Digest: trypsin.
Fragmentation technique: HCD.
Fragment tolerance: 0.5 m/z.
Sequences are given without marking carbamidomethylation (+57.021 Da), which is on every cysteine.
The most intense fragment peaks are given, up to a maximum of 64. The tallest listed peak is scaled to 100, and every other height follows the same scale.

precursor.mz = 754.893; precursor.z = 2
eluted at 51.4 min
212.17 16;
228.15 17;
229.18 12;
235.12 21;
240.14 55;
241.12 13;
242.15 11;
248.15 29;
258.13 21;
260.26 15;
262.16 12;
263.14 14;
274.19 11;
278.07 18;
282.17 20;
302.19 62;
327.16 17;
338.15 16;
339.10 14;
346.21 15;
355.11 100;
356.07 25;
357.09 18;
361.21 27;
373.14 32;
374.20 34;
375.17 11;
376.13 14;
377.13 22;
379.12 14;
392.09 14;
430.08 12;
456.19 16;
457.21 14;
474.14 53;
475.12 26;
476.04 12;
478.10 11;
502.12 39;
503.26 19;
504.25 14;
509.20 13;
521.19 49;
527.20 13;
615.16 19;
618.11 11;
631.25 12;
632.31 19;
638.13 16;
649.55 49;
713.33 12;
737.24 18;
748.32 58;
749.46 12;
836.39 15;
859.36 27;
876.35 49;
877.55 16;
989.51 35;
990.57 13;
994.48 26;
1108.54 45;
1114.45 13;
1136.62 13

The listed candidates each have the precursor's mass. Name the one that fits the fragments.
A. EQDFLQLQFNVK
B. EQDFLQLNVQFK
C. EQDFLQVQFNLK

C

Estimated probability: 0.99
Peak labels:
260.26  y2
374.20  y3
521.19  y4
649.55  y5
748.32  y6
876.35  y7
989.51  y8
1136.62  y9
258.13  b2
373.14  b3
631.25  y5-18
632.31  y5-17
240.14  b2-18
355.11  b3-18
502.12  b4-18
615.16  b5-18
375.17  y3 iso1
749.46  y6 iso1
877.55  y7 iso1
990.57  y8 iso1